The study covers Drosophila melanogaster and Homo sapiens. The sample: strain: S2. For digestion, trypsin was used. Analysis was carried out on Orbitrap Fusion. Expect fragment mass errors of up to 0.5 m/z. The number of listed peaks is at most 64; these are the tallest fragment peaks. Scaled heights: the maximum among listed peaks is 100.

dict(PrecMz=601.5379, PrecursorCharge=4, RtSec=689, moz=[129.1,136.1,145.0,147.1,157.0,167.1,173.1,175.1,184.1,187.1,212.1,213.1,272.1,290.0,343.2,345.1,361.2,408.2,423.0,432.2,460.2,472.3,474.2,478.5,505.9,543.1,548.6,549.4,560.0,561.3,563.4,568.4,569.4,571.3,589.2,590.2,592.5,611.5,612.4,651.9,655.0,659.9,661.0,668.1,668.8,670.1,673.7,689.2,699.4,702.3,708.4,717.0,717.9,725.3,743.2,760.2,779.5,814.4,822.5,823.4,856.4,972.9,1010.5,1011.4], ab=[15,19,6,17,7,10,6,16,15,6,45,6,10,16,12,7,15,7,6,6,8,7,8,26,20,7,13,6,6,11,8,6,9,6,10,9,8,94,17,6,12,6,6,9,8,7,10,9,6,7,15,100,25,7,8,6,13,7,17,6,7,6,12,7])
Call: SSDAVEGNPNPNPNPSHKSELGR, probability 99%
Mods: none; Chemical formula: C98H155N33O38; Theoretical neutral mass: 2402.1211 Da; Error: +0.6 ppm; Matched intensity: 52%; Bond coverage: 14 of 22; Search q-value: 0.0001; Source protein: Integrator complex subunit 14 (IntS14, Q9VPY0); Residues: 191-213; Observed mass: 2402.122 Da; Residues the ladder does not order: S1-D3, G7-N8, P9-N10, P13-N14, P15-H17, L21-G22
Annotation:
  147.1 a2
  173.1 y3++
  175.1 y1
  272.1 b3-H2O
  290.0 b3
  343.2 b4-H2O
  361.2 b4
  432.2 a5
  460.2 b5
  474.2 y4
  478.5 y13+++
  505.9 y9++
  561.3 y5
  571.3 b6-H2O
  589.2 b6
  611.5 y11++
  668.1 y12++
  689.2 y6
  717.0 y13++
  760.2 b8
  822.5 y15++
  1010.5 y9
  1011.4 y9 isotope